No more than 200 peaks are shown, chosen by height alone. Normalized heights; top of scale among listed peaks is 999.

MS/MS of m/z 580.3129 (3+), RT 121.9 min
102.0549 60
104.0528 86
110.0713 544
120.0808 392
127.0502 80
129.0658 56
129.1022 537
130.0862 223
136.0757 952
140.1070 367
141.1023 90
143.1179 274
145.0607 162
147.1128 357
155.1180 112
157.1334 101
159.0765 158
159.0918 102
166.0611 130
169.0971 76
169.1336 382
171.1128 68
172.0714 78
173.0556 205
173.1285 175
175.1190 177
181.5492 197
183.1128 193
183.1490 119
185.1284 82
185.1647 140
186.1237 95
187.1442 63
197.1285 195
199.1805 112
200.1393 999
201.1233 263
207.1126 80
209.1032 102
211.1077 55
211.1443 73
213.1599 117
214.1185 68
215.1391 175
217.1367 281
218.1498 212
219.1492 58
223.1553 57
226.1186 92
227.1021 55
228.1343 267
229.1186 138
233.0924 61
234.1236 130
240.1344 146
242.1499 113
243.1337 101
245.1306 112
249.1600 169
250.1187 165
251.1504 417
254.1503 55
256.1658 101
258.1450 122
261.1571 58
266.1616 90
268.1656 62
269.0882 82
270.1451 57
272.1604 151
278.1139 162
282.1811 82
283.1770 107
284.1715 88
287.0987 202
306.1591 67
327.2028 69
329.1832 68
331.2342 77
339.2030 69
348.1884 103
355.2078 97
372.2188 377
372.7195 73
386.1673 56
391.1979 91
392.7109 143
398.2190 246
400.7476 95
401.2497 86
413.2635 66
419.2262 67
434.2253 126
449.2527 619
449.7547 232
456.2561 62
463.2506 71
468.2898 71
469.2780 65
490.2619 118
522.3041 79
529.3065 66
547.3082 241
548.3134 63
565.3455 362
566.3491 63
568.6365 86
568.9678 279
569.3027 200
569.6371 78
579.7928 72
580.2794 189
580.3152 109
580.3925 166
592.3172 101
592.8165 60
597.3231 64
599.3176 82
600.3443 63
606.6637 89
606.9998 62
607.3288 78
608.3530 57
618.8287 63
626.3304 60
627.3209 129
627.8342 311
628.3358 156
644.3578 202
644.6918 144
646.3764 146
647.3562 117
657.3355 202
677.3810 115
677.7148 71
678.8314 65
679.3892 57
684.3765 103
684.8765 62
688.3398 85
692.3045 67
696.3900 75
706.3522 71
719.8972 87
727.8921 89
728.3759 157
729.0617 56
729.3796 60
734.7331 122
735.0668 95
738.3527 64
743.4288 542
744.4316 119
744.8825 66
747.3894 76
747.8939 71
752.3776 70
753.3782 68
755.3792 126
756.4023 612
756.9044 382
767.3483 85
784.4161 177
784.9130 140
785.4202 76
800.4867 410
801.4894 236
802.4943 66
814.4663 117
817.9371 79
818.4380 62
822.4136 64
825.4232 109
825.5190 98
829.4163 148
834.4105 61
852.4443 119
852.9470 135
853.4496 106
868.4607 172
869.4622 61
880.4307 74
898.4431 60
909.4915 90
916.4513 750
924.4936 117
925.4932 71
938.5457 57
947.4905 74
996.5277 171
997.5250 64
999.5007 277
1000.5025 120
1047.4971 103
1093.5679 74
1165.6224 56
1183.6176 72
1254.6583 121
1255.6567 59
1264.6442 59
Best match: NLGSIAK[+56.0262]MLQHAASNK, good
Chemical formula: C74H127N23O23S
Share of listed intensity explained: 25%
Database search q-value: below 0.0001
Source protein: Ras GTPase-activating-like protein IQGAP1 (IQGAP1, P46940)
Protein positions: 1224-1239
Organism: Homo sapiens
Precursor neutral mass: 1737.917 Da
Fragment matches:
  147.11 y1
  261.16 y2
  348.19 y3
  419.23 y4
  490.26 y5
  627.32 y6
  755.38 y7
  868.46 y8
  999.50 y9
  1183.62 y10
  592.32 y10++
  1254.66 y11
  627.83 y11++
  684.38 y12++
  727.89 y13++
  756.40 y14++
  228.13 b2
  129.10 y1-H2O
  130.09 y1-NH3
  738.35 y7-NH3
  1165.62 y10-H2O
  618.83 y11-H2O++
  211.11 b2-NH3
  200.14 a2
  580.32 precursor+++
  240.13 LGS-H2O internal
  254.15 SIA-H2O internal
  258.15 LGS internal
  272.16 SIA internal
  329.18 GSIA internal
  104.05 M immonium
  110.07 H immonium
  592.82 y10++ iso1
  628.34 y11++ iso1
  684.88 y12++ iso1
  756.90 y14++ iso1
  869.46 y8 iso1
  1000.50 y9 iso1
  1255.66 y11 iso1

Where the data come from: The study covers Escherichia coli and Homo sapiens. Sample details: strain: A549; material: cells; treatment: no fixation; dose: 1 mM labeling reagent; time: 30 min labeling; medium: Ham's F-12K with 10% FBS. Digestion was done with trypsin. Acquisition details: instrument Orbitrap Eclipse, fragmentation HCD.